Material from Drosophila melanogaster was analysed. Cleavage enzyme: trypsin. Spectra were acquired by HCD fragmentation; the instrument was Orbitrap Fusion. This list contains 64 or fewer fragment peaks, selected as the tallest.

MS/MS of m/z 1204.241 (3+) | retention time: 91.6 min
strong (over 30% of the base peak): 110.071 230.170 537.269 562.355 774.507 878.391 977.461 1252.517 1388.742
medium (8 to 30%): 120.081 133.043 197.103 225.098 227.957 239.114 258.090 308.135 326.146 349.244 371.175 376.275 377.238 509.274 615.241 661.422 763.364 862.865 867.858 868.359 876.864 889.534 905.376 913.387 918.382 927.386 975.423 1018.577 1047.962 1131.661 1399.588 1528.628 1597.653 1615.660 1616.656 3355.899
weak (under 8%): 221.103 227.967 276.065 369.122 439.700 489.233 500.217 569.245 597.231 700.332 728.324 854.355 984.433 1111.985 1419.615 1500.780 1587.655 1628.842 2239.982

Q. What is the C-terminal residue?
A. K (lysine).

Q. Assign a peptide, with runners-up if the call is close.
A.
1. [TMT6plex]-FC[Carbamidomethyl]PEDVC[Carbamidomethyl]DFESHTIQQPC[Carbamidomethyl]IEDLVWK[TMT6plex] 99%

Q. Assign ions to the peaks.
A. {"110.071": "H immonium", "120.081": "F immonium", "133.043": "C(cam) immonium", "197.103": "internal-SH-CO", "221.103": "internal-HT-H2O", "225.098": "internal-SH", "230.170": "whole tag", "239.114": "internal-HT", "258.090": "internal-C[Carbamidomethyl]P", "276.065": "internal-C[Carbamidomethyl]D", "308.135": "internal-SHT-H2O", "326.146": "internal-SHT", "349.244": "a1", "371.175": "internal-PC[Carbamidomethyl]I", "376.275": "y1", "377.238": "b1", "500.217": "internal-PC[Carbamidomethyl]IE", "509.274": "a2", "537.269": "b2", "562.355": "y2", "615.241": "internal-PC[Carbamidomethyl]IED", "661.422": "y3", "728.324": "internal-PC[Carbamidomethyl]IEDL", "763.364": "b4", "774.507": "y4", "867.858": "b12-H2O 2+", "868.359": "b12-H2O 2+ isotope", "876.864": "b12 2+", "878.391": "b5", "889.534": "y5", "918.382": "b13-H2O 2+", "927.386": "b13 2+", "977.461": "b6", "1018.577": "y6", "1047.962": "b15 2+", "1111.985": "b16 2+", "1131.661": "y7", "1252.517": "b8", "1388.742": "y9", "1399.588": "b9", "1528.628": "b10", "1587.655": "a11", "1597.653": "b11-H2O", "1615.660": "b11", "1616.656": "b11 isotope"}

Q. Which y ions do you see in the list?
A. y1, y2, y3, y4, y5, y6, y7 and y9.

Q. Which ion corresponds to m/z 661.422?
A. m/z: 661.422 | Ion: y3 | Description: the last 3 residues (VWK), charge 1+

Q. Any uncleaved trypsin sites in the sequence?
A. No missed cleavages.

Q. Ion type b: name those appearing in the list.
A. b1, b2, b4, b5, b6, b8, b9, b10, b11, b12, b13, b15 and b16.